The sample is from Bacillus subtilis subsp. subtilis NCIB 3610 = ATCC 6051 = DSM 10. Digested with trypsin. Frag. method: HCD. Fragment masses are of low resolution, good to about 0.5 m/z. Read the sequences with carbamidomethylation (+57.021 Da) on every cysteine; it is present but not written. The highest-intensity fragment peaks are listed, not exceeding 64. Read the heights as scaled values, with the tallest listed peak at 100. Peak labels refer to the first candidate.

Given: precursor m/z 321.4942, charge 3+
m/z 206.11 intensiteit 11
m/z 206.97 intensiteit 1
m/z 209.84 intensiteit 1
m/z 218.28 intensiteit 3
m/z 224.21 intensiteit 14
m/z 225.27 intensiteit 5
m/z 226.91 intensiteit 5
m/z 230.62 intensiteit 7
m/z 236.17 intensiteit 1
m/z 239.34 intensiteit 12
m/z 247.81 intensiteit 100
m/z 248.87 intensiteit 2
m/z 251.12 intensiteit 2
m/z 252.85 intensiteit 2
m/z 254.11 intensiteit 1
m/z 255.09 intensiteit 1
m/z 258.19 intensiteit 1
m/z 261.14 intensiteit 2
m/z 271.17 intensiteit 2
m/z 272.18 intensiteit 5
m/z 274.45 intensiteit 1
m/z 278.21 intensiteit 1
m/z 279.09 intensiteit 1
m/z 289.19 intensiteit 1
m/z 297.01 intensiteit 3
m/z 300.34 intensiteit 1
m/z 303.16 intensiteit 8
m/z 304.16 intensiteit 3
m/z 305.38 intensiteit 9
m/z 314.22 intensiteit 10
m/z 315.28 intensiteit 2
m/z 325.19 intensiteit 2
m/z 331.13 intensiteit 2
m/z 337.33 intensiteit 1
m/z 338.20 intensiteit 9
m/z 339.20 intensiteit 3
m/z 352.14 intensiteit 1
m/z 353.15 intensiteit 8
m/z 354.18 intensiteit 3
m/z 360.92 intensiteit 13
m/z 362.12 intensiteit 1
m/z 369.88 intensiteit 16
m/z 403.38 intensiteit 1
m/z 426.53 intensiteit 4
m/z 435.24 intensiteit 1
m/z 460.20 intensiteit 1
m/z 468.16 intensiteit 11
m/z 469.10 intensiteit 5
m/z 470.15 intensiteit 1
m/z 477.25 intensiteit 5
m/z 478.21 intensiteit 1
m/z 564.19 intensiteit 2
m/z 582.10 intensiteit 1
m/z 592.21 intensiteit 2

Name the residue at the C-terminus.
R (arginine).

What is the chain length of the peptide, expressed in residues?
A total of 7 residues.

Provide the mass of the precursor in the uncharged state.
By the relation M = (m/z − 1.00728) × 3, M is 961.461 Da.

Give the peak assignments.
y2 +RR = 331.13, y3++ +Y = 247.81, y4++ +D = 305.38, y5++ +E = 369.88, y2-NH3 = 314.22, y3-NH3 = 477.25, y3-NH3 13C = 478.21

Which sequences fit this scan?
[Gln->pyro-Glu]-QLEDYRR
Estimated confidence: 0.98

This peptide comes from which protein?
5-methyltetrahydropteroyltriglutamate--homocysteine methyltransferase (metE, P80877), residues 138 to 144.

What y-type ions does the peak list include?
y2, y3, y4 and y5.